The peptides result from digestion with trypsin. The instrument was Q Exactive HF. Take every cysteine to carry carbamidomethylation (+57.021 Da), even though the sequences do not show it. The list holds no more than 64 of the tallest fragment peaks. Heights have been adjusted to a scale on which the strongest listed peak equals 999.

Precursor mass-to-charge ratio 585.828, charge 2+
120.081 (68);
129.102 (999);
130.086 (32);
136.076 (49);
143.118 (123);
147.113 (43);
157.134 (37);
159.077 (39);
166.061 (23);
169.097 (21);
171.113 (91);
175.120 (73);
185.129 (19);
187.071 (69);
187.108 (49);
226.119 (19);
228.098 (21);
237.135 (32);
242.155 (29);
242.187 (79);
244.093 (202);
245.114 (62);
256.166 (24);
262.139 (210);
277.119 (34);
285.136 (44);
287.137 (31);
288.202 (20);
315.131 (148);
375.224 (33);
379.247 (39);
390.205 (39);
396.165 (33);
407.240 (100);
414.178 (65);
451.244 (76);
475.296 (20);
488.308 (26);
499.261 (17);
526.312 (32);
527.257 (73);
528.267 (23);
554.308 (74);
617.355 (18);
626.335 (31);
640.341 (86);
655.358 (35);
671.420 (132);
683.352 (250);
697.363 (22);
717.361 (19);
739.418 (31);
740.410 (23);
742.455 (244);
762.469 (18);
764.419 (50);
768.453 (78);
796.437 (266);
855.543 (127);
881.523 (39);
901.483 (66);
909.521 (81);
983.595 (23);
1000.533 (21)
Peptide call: GLVHFEILKD
Est. probability: 99%
Other contenders: n/a
Elemental formula: C55H87N13O15
Calculated monoisotopic mass: 1169.6445 Da
Backbone bonds with an ion: 7 of 9
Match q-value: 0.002
Precursor neutral mass: 1169.641 Da
Cleavage: one end was not made by the enzyme
What each peak is:
120.081 (68) immonium F;
129.102 (999) ?;
130.086 (32) ?;
136.076 (49) ?;
143.118 (123) a2;
147.113 (43) ?;
157.134 (37) ?;
159.077 (39) ?;
166.061 (23) ?;
169.097 (21) ?;
171.113 (91) b2;
175.120 (73) ?;
185.129 (19) ?;
187.071 (69) ?;
187.108 (49) ?;
226.119 (19) ?;
228.098 (21) ?;
237.135 (32) ?;
242.155 (29) ?;
242.187 (79) a3;
244.093 (202) ?;
245.114 (62) y2-17;
256.166 (24) ?;
262.139 (210) y2;
277.119 (34) ?;
285.136 (44) ?;
287.137 (31) ?;
288.202 (20) ?;
315.131 (148) ?;
375.224 (33) y3;
379.247 (39) a4;
390.205 (39) int(FEI);
396.165 (33) int(HFE-18);
407.240 (100) b4;
414.178 (65) int(HFE);
451.244 (76) y7^2;
475.296 (20) ?;
488.308 (26) y4;
499.261 (17) ?;
526.312 (32) a5;
527.257 (73) ?;
528.267 (23) ?;
554.308 (74) b5;
617.355 (18) y5;
626.335 (31) ?;
640.341 (86) ?;
655.358 (35) a6;
671.420 (132) ?;
683.352 (250) b6;
697.363 (22) ?;
717.361 (19) ?;
739.418 (31) ?;
740.410 (23) ?;
742.455 (244) ?;
762.469 (18) ?;
764.419 (50) y6;
768.453 (78) ?;
796.437 (266) b7;
855.543 (127) ?;
881.523 (39) a8;
901.483 (66) y7;
909.521 (81) b8;
983.595 (23) ?;
1000.533 (21) ?